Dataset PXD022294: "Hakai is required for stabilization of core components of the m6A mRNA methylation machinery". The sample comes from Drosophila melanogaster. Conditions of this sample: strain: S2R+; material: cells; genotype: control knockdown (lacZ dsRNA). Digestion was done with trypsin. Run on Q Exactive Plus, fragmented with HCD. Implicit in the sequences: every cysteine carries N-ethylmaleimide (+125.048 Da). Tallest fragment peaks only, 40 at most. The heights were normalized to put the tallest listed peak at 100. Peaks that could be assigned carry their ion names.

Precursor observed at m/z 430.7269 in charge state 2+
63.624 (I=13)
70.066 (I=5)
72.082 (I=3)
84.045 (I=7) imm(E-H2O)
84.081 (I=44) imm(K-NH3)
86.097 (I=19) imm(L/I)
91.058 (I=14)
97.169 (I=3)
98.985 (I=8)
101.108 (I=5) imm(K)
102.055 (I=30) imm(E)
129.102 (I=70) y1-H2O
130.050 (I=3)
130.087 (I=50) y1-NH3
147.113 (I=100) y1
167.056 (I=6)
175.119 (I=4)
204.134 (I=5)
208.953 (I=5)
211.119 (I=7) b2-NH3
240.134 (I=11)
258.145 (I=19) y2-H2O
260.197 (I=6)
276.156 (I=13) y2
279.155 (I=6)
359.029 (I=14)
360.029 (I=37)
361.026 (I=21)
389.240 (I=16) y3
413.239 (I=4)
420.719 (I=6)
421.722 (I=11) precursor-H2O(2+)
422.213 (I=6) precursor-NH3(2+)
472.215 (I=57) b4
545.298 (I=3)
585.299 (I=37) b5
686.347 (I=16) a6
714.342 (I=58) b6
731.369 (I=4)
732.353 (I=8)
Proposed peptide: AREDLEK
Confidence: 0.95
Alternatives: none
Mods: none
Elemental formula: C35H61N11O14
Precursor mass error: -0.8 ppm
Explained intensity: 75%
Source protein: Spectrin alpha chain (alpha-Spec, P13395)
Measured neutral mass: 859.439 Da
Order not fixed by the main ion series: A1-D4